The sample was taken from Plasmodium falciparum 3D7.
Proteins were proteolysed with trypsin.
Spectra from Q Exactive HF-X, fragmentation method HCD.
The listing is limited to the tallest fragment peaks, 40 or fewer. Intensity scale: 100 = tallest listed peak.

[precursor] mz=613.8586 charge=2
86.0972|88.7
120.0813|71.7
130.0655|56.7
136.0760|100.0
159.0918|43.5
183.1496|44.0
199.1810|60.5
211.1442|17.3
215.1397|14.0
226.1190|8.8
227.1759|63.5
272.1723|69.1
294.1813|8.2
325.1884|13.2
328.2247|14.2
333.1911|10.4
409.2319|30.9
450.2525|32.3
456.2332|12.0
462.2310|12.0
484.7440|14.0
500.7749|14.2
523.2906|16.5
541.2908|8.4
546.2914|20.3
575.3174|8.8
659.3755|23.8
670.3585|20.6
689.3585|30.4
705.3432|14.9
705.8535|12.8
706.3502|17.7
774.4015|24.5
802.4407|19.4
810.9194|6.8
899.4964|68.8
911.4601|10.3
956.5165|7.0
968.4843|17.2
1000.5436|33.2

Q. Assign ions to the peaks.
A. 86.0972 imm(L/I), 199.1810 a2+, 227.1759 b2+, 325.1884 internal-PLN, 328.2247 b3+, 333.1911 y3+, 450.2525 y8++, 462.2310 y4+, 500.7749 y9++, 575.3174 y5+, 689.3585 y6+, 802.4407 y7+, 899.4964 y8+, 1000.5436 y9+

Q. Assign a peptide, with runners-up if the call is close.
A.
1. ILTPLNIEGTR [firm]

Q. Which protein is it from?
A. CCT-beta (PF3D7_0306800, O97247), residues 49 to 59.

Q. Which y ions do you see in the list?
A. y3, y4, y5, y6, y7, y8 and y9.